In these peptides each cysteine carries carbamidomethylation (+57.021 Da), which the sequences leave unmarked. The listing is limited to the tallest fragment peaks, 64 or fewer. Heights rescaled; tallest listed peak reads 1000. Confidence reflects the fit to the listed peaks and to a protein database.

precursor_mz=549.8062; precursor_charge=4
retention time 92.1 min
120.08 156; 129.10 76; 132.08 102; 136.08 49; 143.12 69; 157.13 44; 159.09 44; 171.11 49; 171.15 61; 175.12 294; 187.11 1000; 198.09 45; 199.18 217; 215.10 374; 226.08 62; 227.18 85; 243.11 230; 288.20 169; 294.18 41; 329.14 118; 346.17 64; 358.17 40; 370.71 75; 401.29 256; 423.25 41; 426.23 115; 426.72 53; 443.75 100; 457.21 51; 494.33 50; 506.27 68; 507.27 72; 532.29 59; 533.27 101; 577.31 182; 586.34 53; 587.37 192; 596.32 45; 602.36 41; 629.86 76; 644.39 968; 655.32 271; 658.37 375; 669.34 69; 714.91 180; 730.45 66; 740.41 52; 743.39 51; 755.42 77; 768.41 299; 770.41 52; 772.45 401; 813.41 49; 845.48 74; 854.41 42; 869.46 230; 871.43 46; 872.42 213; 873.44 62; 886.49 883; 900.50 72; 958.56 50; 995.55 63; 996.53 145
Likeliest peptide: VPLAGCGILGSAAALDKDIAKR, very likely
Chemical formula: C95H166N28O29S
Theoretical neutral mass: 2195.2096 Da
Explained intensity: 18%
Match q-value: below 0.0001
Peak identities: 175.12 y1 | 586.34 y11^2 | 602.36 y5 | 629.86 y12^2 | 655.32 b7 | 658.37 y13^2 | 714.91 y14^2 | 730.45 y6 | 768.41 b8 | 845.48 y7 | 958.56 y8
Further peaks fit a co-eluting peptide: DVNQGWLLR [z=2] - 215.10 b2 | 288.20 y2 | 329.14 b3 | 401.29 y3 | 457.21 b4 | 587.37 y4 | 644.39 y5 | 772.45 y6 | 886.49 y7

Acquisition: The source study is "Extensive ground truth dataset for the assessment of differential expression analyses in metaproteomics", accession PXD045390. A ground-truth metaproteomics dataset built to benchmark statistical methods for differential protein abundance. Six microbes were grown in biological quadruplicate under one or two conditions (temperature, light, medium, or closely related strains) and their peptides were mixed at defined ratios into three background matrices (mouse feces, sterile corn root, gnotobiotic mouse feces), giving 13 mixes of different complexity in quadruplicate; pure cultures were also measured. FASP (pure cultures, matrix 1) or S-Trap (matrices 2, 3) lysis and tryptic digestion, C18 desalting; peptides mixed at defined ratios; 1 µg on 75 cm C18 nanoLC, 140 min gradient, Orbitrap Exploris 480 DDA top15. Protease: trypsin. The measurements used Orbitrap Exploris 480 as the mass spectrometer and HCD for fragmentation.